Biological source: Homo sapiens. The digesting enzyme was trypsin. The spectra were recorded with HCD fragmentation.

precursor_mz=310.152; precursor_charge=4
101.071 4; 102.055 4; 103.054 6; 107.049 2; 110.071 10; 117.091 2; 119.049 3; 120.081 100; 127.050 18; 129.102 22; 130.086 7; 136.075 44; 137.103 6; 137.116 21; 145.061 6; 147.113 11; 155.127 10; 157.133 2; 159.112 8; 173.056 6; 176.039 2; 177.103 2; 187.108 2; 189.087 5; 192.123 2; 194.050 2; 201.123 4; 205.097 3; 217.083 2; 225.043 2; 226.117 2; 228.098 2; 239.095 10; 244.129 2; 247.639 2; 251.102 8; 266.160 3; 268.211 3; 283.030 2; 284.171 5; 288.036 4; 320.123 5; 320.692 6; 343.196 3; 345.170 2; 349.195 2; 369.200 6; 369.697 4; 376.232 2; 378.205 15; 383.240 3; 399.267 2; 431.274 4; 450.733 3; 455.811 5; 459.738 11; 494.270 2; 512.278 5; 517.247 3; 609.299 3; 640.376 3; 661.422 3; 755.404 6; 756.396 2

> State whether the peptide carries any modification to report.
Yes, list deamidation on N5.

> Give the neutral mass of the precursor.
1236.579 Da, obtained as 4 × (m/z − 1.00728).

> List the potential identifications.
FGDYN[Deamidated]KEVHK (firm)

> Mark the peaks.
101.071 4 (none); 102.055 4 (imm. E); 103.054 6 (none); 107.049 2 (none); 110.071 10 (imm. H); 117.091 2 (none); 119.049 3 (none); 120.081 100 (imm. F); 127.050 18 (none); 129.102 22 (y1-18); 130.086 7 (y1-17); 136.075 44 (imm. Y); 137.103 6 (none); 137.116 21 (none); 145.061 6 (internal GD-28); 147.113 11 (y1); 155.127 10 (none); 157.133 2 (none); 159.112 8 (none); 173.056 6 (internal GD); 176.039 2 (none); 177.103 2 (a2); 187.108 2 (none); 189.087 5 (none); 192.123 2 (y3^2); 194.050 2 (none); 201.123 4 (none); 205.097 3 (b2); 217.083 2 (none); 225.043 2 (none); 226.117 2 (none); 228.098 2 (none); 239.095 10 (none); 244.129 2 (internal N[Deamidated]K); 247.639 2 (y4-18^2); 251.102 8 (none); 266.160 3 (y2-18); 268.211 3 (none); 283.030 2 (none); 284.171 5 (y2); 288.036 4 (none); 320.123 5 (b3); 320.692 6 (y5^2); 343.196 3 (none); 345.170 2 (y8^3); 349.195 2 (none); 369.200 6 (y6-18^2); 369.697 4 (y6-17^2); 376.232 2 (none); 378.205 15 (y6^2); 383.240 3 (y3); 399.267 2 (none); 431.274 4 (none); 450.733 3 (y7-18^2); 455.811 5 (none); 459.738 11 (y7^2); 494.270 2 (y4-18); 512.278 5 (y4); 517.247 3 (y8^2); 609.299 3 (none); 640.376 3 (y5); 661.422 3 (none); 755.404 6 (y6); 756.396 2 (none)

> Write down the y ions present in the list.
y1, y2, y3, y4, y5, y6, y7 and y8.

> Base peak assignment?
The annotation at m/z 120.081 is imm. F, which stands for the immonium ion of phenylalanine.

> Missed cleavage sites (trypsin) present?
1 left uncut: after K6.

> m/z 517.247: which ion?
The ion at m/z 517.247 is y8^2, corresponding to the last 8 residues (DYNKEVHK), charge 2+.